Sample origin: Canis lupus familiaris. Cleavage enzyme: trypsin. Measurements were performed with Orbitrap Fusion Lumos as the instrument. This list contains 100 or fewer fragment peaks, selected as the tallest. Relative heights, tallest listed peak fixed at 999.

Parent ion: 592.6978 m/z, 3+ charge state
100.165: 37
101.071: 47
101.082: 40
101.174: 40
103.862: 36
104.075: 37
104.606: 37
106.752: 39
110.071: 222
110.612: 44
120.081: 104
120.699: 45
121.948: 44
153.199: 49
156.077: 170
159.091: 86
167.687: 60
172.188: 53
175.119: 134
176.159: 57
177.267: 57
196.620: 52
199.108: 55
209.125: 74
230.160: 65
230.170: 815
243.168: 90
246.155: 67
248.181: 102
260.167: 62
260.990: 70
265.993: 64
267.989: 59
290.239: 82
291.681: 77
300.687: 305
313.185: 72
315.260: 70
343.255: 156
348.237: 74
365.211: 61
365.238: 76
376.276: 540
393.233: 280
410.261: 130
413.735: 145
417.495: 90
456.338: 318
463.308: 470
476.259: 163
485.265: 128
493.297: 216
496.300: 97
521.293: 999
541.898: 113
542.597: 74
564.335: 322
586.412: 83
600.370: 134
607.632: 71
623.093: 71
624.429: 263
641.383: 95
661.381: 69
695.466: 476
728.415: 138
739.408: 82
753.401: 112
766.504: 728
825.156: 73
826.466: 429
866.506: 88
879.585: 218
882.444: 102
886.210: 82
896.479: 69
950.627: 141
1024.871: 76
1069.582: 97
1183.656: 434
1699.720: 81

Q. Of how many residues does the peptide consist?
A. Residues: 13.

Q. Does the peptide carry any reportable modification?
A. Modified: yes (a TMT 6/10/11-plex tag on the N-terminus and a TMT 6/10/11-plex tag on K13).

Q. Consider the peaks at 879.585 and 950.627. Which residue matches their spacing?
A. The distance between the peaks is 71.042, which fits the residue mass of alanine (A), 71.037.

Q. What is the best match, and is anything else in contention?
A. (tmt)-ILPAAALAPEHSK(tmt)
Chance of being right: 99%

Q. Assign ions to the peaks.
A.
376.276 → y1+
463.308 → y2+
600.370 → y3+
300.687 → y3++
365.211 → y4++
826.466 → y5+
413.735 → y5++
343.255 → b1+
456.338 → b2+
624.429 → b4+
695.466 → b5+
766.504 → b6+
879.585 → b7+
950.627 → b8+
291.681 → y3-H2O++
315.260 → a1+
110.071 → imm. H
230.170 → intact tag

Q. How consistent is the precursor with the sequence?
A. The error is +0.3 ppm, given a calculated m/z of 592.6976.

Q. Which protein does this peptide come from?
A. E3 ubiquitin-protein ligase RBBP6 (RBBP6, A0A8C0P358), residues 436 to 448.